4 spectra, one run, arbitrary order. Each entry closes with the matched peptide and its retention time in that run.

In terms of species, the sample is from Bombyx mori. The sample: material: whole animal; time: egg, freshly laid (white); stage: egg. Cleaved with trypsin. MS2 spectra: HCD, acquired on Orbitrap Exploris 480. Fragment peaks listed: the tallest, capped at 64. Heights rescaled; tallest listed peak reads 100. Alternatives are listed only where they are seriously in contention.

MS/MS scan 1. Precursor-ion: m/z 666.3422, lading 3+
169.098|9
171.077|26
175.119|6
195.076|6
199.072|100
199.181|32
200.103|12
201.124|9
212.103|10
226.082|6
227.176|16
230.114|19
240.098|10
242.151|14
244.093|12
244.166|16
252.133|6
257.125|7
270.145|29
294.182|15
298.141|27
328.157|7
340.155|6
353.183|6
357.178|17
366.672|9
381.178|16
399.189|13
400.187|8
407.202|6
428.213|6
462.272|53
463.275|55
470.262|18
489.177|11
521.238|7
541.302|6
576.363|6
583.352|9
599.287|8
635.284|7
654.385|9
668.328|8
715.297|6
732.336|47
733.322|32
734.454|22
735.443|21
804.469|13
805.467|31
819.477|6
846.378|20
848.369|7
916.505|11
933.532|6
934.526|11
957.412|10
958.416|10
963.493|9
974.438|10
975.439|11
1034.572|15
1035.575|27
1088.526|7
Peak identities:
244.166: y2
407.202: y3
521.238: y4
635.284: y5
732.336: y6
366.672: y6^2
846.378: y7
974.438: y8
227.176: b2
470.262: b4
583.352: b5
654.385: b6
957.412: y8-NH3
199.181: a2
357.178: int LQD
428.213: int QDIA
489.177: int PNNM(+31.99)
958.416: y8-NH3 13C
975.439: y8 13C
Rank 1: ILQDIAQQLQNPNNM(+31.99)PK - 0.90
Retention time: 83.3 min

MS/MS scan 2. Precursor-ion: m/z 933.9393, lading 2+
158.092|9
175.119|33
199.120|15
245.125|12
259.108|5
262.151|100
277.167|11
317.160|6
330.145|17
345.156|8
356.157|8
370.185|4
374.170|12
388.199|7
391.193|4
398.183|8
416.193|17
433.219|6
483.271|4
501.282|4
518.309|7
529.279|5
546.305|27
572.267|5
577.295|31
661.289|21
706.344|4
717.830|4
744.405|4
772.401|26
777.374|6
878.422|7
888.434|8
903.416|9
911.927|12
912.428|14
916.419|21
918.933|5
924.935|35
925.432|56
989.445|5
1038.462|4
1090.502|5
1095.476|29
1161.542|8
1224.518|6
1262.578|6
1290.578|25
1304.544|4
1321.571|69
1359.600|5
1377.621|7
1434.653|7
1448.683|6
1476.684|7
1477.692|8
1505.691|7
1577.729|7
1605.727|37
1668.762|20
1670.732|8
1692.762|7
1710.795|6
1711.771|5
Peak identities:
175.119: y1
262.151: y2
391.193: y3
577.295: y5
706.344: y6
777.374: y7
878.422: y8
1038.462: y9
1095.476: y10
1224.518: y11
1321.571: y12
661.289: y12^2
1434.653: y13
717.830: y13^2
1505.691: y14
1668.762: y15
199.120: b1
433.219: b3
546.305: b4
772.401: b6
989.445: b8
1090.502: b9
1161.542: b10
1290.578: b11
1377.621: b12
1476.684: b13
1605.727: b14
1692.762: b15
158.092: y1-NH3
245.125: y2-NH3
374.170: y3-NH3
1304.544: y12-NH3
345.156: b2-NH3
416.193: b3-NH3
529.279: b4-NH3
572.267: b10-H2O^2
1359.600: b12-H2O
518.309: a4
744.405: a6
1262.578: a11
1448.683: a13
1577.729: a14
924.935: precursor-H2O^2
925.432: precursor-NH3^2
1477.692: b13 13C
Rank 1: (+42.01)-RYALPEGC(+57.02)TAESVESR - 0.90
Retention time: 65.8 min

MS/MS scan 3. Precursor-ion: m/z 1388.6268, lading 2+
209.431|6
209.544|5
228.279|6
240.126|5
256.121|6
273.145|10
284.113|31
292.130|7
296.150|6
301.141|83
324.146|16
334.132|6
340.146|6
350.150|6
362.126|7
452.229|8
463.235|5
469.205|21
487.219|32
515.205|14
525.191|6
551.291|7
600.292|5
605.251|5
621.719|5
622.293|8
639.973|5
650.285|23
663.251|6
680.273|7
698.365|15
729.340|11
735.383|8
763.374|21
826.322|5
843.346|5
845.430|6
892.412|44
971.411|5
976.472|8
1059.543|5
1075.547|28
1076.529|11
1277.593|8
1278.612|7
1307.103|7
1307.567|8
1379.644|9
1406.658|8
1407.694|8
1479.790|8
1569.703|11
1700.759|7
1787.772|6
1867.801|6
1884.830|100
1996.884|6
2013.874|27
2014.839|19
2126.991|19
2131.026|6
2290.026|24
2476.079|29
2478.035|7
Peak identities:
452.229: y3
551.291: y4
698.365: y5
845.430: y6
976.472: y7
1075.547: y8
1277.593: y10
1406.658: y11
1569.703: y12
1700.759: y13
1787.772: y14
1884.830: y15
2013.874: y16
2126.991: y17
2290.026: y18
2476.079: y19
1307.103: y20^2
301.141: b2
487.219: b3
650.285: b4
763.374: b5
892.412: b6
1867.801: y15-NH3
1996.884: y16-NH3
469.205: b3-H2O
273.145: a2
622.293: a4
296.150: int HW-CO
324.146: int HW
350.150: int WY
463.235: int WYL
600.292: int HWYL
Rank 1: (+26.02)-HHWYLEPSMYESDVMFFVYNR - 0.90
Retention time: 113.3 min

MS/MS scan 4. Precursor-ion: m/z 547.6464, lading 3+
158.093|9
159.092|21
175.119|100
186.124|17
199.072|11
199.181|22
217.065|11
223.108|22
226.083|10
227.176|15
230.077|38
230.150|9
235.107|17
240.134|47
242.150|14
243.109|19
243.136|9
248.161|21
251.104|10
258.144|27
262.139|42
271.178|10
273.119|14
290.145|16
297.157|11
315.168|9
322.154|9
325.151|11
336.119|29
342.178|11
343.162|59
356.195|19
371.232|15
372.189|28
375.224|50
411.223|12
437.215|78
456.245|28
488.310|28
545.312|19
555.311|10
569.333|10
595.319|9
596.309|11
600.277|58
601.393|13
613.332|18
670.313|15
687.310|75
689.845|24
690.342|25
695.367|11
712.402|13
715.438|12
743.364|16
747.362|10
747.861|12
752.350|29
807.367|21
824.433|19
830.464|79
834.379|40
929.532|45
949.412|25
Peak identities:
262.139: y2
375.224: y3
488.310: y4
601.393: y5
715.438: y6
830.464: y7
929.532: y8
258.144: b3
371.232: b4
613.332: b6
712.402: b7
240.134: b3-H2O
595.319: b6-H2O
596.309: b6-NH3
695.367: b7-NH3
230.150: a3
342.178: int QNV
343.162: int N(+0.98)NL
356.195: int IQN
456.245: int N(+0.98)NLI
Rank 1: GSIIQNVVN(+0.98)NLIIDK - 0.95; alternatively GSIIQNVVNN(+0.98)LIIDK - 0.05
Too few site-determining ions to place the modification firmly.
Retention time: 100.3 min